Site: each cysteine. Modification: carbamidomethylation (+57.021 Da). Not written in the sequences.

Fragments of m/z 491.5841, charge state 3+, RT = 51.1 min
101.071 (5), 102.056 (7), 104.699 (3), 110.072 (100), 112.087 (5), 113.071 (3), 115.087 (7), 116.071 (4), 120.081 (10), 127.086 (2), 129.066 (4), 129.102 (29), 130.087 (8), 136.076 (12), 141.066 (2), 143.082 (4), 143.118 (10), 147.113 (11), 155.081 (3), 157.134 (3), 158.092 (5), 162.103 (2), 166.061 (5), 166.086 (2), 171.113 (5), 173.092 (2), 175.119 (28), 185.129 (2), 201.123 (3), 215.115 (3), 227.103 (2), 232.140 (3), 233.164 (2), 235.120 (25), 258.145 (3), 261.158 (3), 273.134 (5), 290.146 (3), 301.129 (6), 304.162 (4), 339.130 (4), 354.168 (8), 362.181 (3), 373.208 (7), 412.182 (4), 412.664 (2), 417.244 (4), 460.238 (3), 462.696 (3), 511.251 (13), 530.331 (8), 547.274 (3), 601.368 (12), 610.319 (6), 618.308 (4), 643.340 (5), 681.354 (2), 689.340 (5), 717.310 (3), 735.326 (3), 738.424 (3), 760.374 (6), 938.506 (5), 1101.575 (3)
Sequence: HPHYAEHALLER
Reliability: 99%
Chemical formula: C66H97N21O18
Bonds covered: 9 of 11
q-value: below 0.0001
From protein: Glutamate dehydrogenase (L490_4359, A0ABR4RMG0)
Measured neutral mass: 1471.730 Da
Order not fixed by the main ion series: H1-P2, A5-E6
Annotated peaks:
immonium E: 102.056
immonium H: 110.072
immonium R-17: 112.087
immonium Y: 136.076
int. AL-28: 157.134
y1-17: 158.092
y1: 175.119
int. AL: 185.129
b2: 235.120
int. HY-28: 273.134
int. HY: 301.129
y2: 304.162
b3-18: 354.168
y3: 417.244
y4: 530.331
y5: 601.368
b6-18: 717.310
b6: 735.326
y6: 738.424
y8: 938.506
y9: 1101.575

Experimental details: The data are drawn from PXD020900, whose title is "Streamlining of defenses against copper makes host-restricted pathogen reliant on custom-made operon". The sample was taken from Bordetella bronchiseptica. Sample details: material: cells; medium: Stainer-Scholte medium. Proteins were subjected to digestion with trypsin. The instrument in this experiment was Q Exactive.